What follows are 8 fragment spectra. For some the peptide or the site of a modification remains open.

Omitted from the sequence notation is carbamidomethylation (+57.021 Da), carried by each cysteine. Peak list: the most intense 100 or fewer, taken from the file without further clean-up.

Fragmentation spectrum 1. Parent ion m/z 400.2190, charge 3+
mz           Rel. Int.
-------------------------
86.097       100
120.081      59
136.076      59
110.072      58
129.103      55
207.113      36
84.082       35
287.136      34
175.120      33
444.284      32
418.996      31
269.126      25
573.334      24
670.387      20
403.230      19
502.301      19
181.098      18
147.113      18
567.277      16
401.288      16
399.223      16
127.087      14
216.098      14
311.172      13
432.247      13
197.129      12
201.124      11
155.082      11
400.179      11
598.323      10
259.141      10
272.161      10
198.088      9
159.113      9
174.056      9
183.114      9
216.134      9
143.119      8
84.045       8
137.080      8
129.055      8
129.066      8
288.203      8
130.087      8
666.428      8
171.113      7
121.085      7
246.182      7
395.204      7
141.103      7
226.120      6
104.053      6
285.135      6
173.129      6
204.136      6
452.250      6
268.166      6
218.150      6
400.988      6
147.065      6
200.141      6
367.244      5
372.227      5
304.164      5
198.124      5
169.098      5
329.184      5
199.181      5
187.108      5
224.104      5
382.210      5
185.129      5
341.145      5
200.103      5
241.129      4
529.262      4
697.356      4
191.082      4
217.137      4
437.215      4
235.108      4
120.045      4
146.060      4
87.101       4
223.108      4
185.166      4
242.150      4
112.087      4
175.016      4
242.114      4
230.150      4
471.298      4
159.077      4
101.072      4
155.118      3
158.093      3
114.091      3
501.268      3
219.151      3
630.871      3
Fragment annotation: nothing assigned
Best match: none found

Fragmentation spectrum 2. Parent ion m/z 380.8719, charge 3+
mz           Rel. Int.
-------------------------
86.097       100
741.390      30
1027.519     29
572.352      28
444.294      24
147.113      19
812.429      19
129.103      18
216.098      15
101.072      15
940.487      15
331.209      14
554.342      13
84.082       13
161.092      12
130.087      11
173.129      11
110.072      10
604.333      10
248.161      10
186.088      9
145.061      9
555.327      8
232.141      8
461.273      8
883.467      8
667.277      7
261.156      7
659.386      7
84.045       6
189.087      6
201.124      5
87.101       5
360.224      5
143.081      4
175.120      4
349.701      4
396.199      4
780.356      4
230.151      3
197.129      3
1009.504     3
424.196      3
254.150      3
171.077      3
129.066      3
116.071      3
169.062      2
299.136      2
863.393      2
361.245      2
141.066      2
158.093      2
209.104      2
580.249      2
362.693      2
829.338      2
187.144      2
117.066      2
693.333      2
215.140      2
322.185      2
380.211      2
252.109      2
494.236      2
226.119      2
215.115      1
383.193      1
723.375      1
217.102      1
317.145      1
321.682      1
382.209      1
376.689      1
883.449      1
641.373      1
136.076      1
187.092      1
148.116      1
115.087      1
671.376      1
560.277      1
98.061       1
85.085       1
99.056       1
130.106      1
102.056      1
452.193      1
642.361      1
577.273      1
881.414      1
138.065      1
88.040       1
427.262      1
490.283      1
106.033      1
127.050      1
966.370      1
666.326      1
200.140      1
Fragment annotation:
* 86.10 = imm L/I
* 741.39 = y6
* 1027.52 = y10
* 147.11 = y1
* 812.43 = y7
* 129.10 = y1-H2O
* 216.10 = internal-SGA
* 101.07 = internal-GA-CO
* 940.49 = y9
* 84.08 = imm K-NH3
* 130.09 = y1-NH3
* 173.13 = a2
* 110.07 = imm H
* 604.33 = y5
* 248.16 = y2
* 145.06 = internal-SG
* 883.47 = y8
* 84.05 = imm E-H2O
* 201.12 = b2
* 87.10 = imm L/I M+1
* 143.08 = internal-AA
* 230.15 = a3
* 197.13 = internal-LT-H2O
* 1009.50 = y10-H2O
* 129.07 = internal-GA
* 116.07 = y2-NH3²⁺
* 361.25 = y3
* 209.10 = internal-AH
* 187.14 = internal-LT-CO
* 117.07 = internal-SG-CO
* 215.14 = internal-LT
* 252.11 = internal-HN
* 494.24 = internal-HNEL
* 723.38 = y6-H2O
* 217.10 = internal-SGA M+1
* 148.12 = y1 M+1
* 115.09 = internal-AA-CO
* 85.09 = imm K-NH3 M+1
* 130.11 = y1-H2O M+1
* 102.06 = imm E
* 452.19 = internal-AHNE
* 127.05 = internal-SG-H2O
Best match: ISGAAHNELTK, almost certain
Chemical formula: C48H81N15O17

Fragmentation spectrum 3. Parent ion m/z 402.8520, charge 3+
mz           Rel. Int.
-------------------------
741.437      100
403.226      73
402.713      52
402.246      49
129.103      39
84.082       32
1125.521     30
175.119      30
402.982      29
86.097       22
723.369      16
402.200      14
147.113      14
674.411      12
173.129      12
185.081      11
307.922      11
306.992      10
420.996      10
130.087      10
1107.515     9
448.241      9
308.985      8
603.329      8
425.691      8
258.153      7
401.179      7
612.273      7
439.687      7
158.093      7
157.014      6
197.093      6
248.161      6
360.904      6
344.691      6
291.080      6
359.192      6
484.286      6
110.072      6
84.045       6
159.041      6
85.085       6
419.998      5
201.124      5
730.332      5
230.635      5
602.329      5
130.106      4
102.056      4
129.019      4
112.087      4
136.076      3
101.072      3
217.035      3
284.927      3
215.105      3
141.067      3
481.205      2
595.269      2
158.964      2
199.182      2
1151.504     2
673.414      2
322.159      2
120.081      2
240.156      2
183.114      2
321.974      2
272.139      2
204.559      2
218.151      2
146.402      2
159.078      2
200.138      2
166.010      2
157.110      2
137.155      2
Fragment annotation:
* 129.10 = y1-H2O
* 84.08 = imm K-NH3
* 147.11 = y1
* 130.09 = y1-NH3
* 448.24 = y4
* 401.18 = b3
* 612.27 = b5
* 248.16 = y2
* 359.19 = y3-H2O
* 84.05 = imm E-H2O
* 85.09 = imm K-NH3 M+1
* 130.11 = y1-H2O M+1
* 102.06 = imm E
* 112.09 = imm R-NH3
* 481.21 = b4-NH3
* 272.14 = b2
Best match: DREPNM[Oxidation]AETK, highly likely
Chemical formula: C47H79N15O20S

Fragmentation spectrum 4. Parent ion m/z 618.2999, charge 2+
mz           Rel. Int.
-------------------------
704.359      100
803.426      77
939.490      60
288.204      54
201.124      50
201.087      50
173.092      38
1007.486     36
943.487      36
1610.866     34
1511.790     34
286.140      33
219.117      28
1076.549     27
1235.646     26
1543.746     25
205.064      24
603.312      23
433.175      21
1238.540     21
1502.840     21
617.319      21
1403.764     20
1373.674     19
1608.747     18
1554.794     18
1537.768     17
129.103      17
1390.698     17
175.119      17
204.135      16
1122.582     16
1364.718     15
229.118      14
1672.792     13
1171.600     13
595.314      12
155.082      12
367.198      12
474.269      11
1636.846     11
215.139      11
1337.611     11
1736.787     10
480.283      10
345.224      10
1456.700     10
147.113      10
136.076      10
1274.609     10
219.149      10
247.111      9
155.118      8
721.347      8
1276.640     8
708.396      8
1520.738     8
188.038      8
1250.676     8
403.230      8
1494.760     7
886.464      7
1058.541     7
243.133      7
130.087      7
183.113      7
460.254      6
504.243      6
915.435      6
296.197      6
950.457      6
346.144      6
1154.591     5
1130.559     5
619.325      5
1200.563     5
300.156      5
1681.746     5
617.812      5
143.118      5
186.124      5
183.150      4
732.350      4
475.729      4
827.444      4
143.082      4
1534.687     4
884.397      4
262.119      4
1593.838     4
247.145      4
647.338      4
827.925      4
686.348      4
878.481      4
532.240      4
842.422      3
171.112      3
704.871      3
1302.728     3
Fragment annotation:
* 704.36 = y6
* 803.43 = y7
* 288.20 = y2
* 201.12 = a2
* 1007.49 = y9
* 943.49 = y9-CH4SO
* 286.14 = b3
* 603.31 = y5
* 433.18 = b4
* 175.12 = y1
* 229.12 = b2
* 474.27 = y4
* 403.23 = y3
* 886.46 = y8-CH4SO
* 504.24 = y9²⁺
* 950.46 = y8
* 300.16 = internal-ADL
* 475.73 = y8²⁺
* 884.40 = b9-CH4SO
* 686.35 = y6-H2O
* 532.24 = b5
Best match: DLGM[Oxidation]VTEADLR, highly likely
Chemical formula: C50H86N14O20S

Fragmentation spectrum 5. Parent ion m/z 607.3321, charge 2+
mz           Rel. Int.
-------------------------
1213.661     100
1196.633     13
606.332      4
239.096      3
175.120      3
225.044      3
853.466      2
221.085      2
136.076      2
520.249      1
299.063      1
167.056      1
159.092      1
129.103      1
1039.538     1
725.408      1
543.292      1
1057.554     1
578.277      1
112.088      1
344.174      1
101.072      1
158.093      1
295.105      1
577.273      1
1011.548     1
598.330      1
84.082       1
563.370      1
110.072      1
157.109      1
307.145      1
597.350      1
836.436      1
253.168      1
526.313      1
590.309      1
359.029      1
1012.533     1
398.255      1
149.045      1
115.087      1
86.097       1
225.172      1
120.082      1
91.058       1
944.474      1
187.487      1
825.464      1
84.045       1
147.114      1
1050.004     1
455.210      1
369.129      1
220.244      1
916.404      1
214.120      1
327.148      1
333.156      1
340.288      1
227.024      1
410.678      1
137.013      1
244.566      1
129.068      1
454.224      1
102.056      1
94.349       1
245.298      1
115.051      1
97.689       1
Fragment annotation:
* 1213.66 = precursor
* 175.12 = y1
* 853.47 = b7
* 159.09 = imm W
* 1039.54 = b8
* 725.41 = b6
* 1057.55 = y8
* 112.09 = imm R-NH3
* 344.17 = y2-NH3
* 101.07 = imm Q
* 158.09 = y1-NH3
* 1011.55 = a8
* 598.33 = precursor-H2O²⁺
* 157.11 = y1-H2O
* 597.35 = b5
* 836.44 = b7-NH3
* 253.17 = b2-NH3
* 526.31 = b4
* 398.26 = b3
* 86.10 = imm L/I
* 944.47 = y7
* 825.46 = a7
* 84.05 = imm Q-NH3
Best match: RLQQAQQWR, highly likely
Chemical formula: C52H84N20O14

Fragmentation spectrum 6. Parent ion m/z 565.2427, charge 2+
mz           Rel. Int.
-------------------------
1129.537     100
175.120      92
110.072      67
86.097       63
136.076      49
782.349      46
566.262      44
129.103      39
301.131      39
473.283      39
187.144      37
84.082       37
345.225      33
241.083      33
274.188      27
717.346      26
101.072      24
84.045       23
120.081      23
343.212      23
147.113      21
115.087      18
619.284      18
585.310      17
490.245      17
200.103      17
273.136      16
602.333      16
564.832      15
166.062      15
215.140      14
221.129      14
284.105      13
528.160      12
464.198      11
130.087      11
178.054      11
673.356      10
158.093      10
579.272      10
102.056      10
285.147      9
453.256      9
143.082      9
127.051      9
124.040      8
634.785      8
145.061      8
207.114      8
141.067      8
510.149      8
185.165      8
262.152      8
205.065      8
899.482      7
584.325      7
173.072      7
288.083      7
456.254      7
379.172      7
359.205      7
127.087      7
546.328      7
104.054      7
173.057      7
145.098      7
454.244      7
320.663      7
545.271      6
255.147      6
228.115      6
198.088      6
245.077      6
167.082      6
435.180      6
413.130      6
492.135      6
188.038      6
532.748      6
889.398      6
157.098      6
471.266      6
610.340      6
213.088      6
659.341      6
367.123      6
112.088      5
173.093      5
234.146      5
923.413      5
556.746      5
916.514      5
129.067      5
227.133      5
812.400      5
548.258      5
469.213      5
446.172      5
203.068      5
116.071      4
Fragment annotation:
* 175.12 = y1
* 473.28 = y4
* 345.23 = y3
* 241.08 = b2
* 274.19 = y2
* 717.35 = y6
* 101.07 = imm Q
* 84.05 = a1
* 602.33 = y5
* 528.16 = b5
* 158.09 = y1-NH3
* 102.06 = imm E
* 510.15 = b5-H2O
* 584.33 = y5-H2O
* 288.08 = internal-GDD
* 456.25 = y4-NH3
* 413.13 = b4
* 889.40 = y8
* 213.09 = a2
* 112.09 = imm R-NH3
Best match: [Gln->pyro-Glu]-QEGDDEQAVR, almost certain
Chemical formula: C44H68N14O21

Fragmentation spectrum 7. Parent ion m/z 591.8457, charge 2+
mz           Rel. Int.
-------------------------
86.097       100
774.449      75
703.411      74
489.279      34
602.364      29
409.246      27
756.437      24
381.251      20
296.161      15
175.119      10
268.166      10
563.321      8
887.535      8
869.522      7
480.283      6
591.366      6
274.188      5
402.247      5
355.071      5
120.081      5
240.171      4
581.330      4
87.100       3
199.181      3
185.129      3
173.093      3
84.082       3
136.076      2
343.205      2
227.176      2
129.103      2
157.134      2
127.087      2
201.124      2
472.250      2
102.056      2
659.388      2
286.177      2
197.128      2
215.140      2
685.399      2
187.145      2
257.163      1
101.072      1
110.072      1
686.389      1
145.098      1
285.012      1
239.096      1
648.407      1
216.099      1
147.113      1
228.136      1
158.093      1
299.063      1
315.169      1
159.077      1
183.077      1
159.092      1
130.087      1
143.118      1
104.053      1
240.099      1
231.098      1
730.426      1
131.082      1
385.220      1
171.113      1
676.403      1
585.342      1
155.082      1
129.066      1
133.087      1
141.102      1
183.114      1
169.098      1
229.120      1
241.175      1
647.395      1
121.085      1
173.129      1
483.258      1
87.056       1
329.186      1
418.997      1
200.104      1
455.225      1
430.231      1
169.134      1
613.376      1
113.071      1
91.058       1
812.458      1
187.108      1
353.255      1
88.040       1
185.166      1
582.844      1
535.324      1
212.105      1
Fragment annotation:
* 86.10 = imm L/I
* 774.45 = y7
* 703.41 = y6
* 489.28 = y4
* 602.36 = y5
* 409.25 = b4
* 756.44 = y7-H2O
* 381.25 = a4
* 296.16 = b3
* 175.12 = y1
* 268.17 = a3
* 563.32 = b6-H2O
* 887.54 = y8
* 869.52 = y8-H2O
* 480.28 = b5
* 274.19 = y2
* 402.25 = y3
* 581.33 = b6
* 87.10 = imm L/I M+1
* 199.18 = internal-LL-CO
* 185.13 = internal-AL
* 173.09 = internal-AT
* 343.21 = y6-H2O²⁺
* 227.18 = internal-LL
* 157.13 = internal-AL-CO
* 201.12 = internal-IS
* 472.25 = y4-NH3
* 286.18 = internal-LAT
* 197.13 = internal-TI-H2O
* 215.14 = internal-TI
* 685.40 = y6-H2O
* 187.15 = internal-TI-CO
* 257.16 = y2-NH3
* 101.07 = imm Q
* 686.39 = y6-NH3
* 145.10 = internal-AT-CO
* 216.10 = internal-SQ
* 228.14 = internal-QV
* 158.09 = y1-NH3
* 315.17 = internal-SQV
* 183.08 = b2
* 385.22 = y3-NH3
* 676.40 = b7-H2O
* 585.34 = y5-NH3
* 155.08 = a2
* 183.11 = internal-IS-H2O
* 173.13 = internal-IS-CO
* 430.23 = internal-TISQ
* 582.84 = precursor-H2O²⁺
Best match: [Gln->pyro-Glu]-QALLATISQVR, almost certain
Chemical formula: C52H91N15O16

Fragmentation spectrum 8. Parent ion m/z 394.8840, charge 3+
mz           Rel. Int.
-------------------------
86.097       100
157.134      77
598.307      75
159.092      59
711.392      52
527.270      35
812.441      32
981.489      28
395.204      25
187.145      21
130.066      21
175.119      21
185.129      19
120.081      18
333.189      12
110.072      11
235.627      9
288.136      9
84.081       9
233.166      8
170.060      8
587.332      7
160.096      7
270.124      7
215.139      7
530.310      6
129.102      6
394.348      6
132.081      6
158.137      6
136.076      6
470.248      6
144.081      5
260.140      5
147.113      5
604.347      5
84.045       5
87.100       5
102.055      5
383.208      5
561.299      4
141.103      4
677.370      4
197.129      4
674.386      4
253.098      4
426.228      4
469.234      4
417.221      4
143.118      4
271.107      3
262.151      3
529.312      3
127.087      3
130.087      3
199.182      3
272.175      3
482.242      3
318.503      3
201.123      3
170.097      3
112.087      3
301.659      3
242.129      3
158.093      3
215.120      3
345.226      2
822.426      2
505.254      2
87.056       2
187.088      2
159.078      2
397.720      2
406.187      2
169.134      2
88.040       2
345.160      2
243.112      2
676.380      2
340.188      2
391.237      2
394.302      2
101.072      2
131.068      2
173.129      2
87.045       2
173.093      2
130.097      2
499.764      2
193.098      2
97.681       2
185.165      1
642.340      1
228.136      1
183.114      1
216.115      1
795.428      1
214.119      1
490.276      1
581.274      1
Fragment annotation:
* 86.10 = imm L/I
* 157.13 = a2
* 598.31 = y6
* 159.09 = imm W
* 711.39 = y7
* 527.27 = y5
* 812.44 = y8
* 981.49 = y9-NH3
* 187.15 = internal-TL-CO
* 175.12 = y1
* 185.13 = b2
* 333.19 = y3
* 110.07 = imm H
* 235.63 = y4²⁺
* 288.14 = internal-WT
* 160.10 = imm W M+1
* 270.12 = internal-WT-H2O
* 215.14 = internal-TL
* 158.14 = a2 M+1
* 470.25 = y4
* 260.14 = internal-WT-CO
* 87.10 = imm L/I M+1
* 197.13 = internal-TL-H2O
* 262.15 = y2
* 112.09 = imm R-NH3
* 158.09 = y1-NH3
* 159.08 = internal-AS
* 397.72 = y8-H2O²⁺
* 499.76 = y9²⁺
Best match: ALWTLAGHASR, almost certain
Chemical formula: C53H83N17O14

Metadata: The material is from Enterobacter cloacae. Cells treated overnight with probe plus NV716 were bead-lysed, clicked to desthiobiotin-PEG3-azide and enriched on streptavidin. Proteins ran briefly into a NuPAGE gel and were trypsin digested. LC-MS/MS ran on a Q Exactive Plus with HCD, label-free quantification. Proteins were proteolysed with trypsin. Note that the instrument was Q Exactive Plus. Fragments with a clear isotope pattern were recalculated as singly charged ions.